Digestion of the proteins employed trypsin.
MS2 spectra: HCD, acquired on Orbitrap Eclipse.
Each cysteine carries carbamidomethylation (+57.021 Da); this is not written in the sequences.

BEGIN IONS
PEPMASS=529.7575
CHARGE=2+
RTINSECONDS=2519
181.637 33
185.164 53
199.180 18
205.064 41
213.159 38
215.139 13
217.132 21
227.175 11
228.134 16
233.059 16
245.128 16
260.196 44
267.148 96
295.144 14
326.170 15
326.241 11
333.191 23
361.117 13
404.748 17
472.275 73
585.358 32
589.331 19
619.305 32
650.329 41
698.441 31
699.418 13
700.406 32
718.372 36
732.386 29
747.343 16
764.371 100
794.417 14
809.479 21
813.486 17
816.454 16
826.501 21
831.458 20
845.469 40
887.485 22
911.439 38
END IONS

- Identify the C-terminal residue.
  Lysine, written K.

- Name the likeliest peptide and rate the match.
  FFNGPYWK
Reliability: almost certain, 98%
Other possibilities: n/a

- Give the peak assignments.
    764.371 y6
  267.148 a2
  650.329 y5
  911.439 y7
  333.191 y2
  747.343 y6-17
  295.144 b2

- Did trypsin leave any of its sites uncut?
  Count: 0.

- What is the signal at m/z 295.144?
  The signal at m/z 295.144 corresponds to b2, namely the first 2 residues (FF), charge 1+.

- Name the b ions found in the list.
  b2.

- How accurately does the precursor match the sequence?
  Calculated m/z: 529.7584; error: -1.6 ppm.